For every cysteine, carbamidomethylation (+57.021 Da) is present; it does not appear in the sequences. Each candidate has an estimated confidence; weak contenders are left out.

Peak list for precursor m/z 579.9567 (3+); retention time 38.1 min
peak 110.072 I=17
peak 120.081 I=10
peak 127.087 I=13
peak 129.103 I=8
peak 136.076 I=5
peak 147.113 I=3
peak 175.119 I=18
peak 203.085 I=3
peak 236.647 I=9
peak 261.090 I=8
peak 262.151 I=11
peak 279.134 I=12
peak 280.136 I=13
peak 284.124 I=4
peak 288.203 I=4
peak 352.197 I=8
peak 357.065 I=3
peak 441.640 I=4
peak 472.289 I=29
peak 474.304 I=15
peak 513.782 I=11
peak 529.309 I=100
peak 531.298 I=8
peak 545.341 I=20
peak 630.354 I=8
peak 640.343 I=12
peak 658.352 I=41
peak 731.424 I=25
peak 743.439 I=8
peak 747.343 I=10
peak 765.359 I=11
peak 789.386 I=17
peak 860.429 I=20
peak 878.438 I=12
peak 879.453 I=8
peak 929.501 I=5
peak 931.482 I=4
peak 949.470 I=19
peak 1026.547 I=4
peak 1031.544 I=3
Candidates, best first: {"TLHPNDSLAMEGPLSR": "high"}
Formula: C73H120N22O25S | Cleavages seen: 9 of 15 | Protein: Lethal(2) giant larvae protein homolog 1 (LLGL1, Q15334) | Residues: 637-652 | Species: Homo sapiens | Neutral mass: 1736.848 Da
Marked peaks:
- 175.12: y1
- 262.15: y2
- 472.29: y4
- 236.65: y4++
- 529.31: y5
- 658.35: y6
- 789.39: y7
- 860.43: y8
- 352.20: b3
- 765.36: b7
- 878.44: b8
- 949.47: b9
- 640.34: y6-H2O
- 747.34: b7-H2O
- 203.09: internal-AM
- 261.09: internal-ME
- 284.12: internal-EGP
- 110.07: imm. H

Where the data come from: The material is from Homo sapiens. Ion dissociation was performed by HCD.